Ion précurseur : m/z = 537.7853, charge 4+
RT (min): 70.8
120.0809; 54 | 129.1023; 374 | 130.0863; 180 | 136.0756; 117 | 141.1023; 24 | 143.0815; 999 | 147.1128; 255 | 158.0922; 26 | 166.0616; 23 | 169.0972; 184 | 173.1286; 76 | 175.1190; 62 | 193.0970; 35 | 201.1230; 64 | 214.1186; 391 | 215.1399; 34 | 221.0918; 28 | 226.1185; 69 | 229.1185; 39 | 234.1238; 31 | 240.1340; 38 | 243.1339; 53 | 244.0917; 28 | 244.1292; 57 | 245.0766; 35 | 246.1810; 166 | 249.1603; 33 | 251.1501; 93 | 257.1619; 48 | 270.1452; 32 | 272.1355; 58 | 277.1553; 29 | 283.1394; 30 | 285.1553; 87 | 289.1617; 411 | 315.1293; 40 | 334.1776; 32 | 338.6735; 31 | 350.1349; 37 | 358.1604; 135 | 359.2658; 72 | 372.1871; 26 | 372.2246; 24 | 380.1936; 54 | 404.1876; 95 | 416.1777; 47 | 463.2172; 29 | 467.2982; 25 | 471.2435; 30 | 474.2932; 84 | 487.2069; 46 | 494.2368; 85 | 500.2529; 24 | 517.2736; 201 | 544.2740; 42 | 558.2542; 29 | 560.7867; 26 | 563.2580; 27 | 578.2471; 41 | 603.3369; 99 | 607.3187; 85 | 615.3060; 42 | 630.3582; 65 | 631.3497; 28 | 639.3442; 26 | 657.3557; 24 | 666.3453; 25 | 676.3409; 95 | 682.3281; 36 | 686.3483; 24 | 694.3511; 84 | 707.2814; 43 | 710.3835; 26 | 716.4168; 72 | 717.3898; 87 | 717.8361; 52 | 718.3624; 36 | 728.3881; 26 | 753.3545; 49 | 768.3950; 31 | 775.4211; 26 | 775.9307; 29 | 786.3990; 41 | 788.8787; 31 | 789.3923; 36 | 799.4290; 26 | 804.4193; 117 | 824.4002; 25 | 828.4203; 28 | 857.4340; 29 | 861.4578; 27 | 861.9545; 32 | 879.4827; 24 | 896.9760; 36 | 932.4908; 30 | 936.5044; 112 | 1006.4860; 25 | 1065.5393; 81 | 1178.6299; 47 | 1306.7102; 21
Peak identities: 147.11 [y1 +K], 246.18 [y2 +V], 359.27 [y3 +I], 474.29 [y4 +D], 603.34 [y5 +E], 716.42 [y6 +L], 879.48 [y7 +Y], 936.50 [y8 +G], 1065.54 [y9 +E], 1178.63 [y10 +I], 775.42 [y13++ +KDK], 861.46 [y15++ +GD], 896.98 [y16++ +A], 932.49 [y17++ +A], 143.08 [b2 +AA], 214.12 [b3 +A], 285.16 [b4 +A], 129.10 [y1-H2O], 130.09 [y1-NH3], 257.16 [a4], 244.09 [int AGD], 315.13 [int AAGD], 334.18 [int GYL], 350.13 [int EGY], 358.16 [int LED], 372.19 [int AGDK], 372.22 [int KDK], 416.18 [int GDKD], 463.22 [int IEGY], 471.24 [int LEDI], 136.08 [imm Y], 861.95 [y15++ iso1]
Match: AAAAAAGDKDKIEGYLEDIVK [0.99]
PTMs: none
Share of listed intensity explained: 51%
Bonds covered: 16 of 20
Protein match: Lipoprotein (TDE_0731, Q73PR5)
Position in protein: 115-135
Species: Treponema denticola
Stretches of unproven order: G7-D8, K9-K11

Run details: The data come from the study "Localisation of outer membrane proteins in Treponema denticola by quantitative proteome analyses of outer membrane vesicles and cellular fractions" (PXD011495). Origin (species): Treponema denticola ATCC 35405. Protein cleavage by trypsin. Acquisition was done on Q Exactive.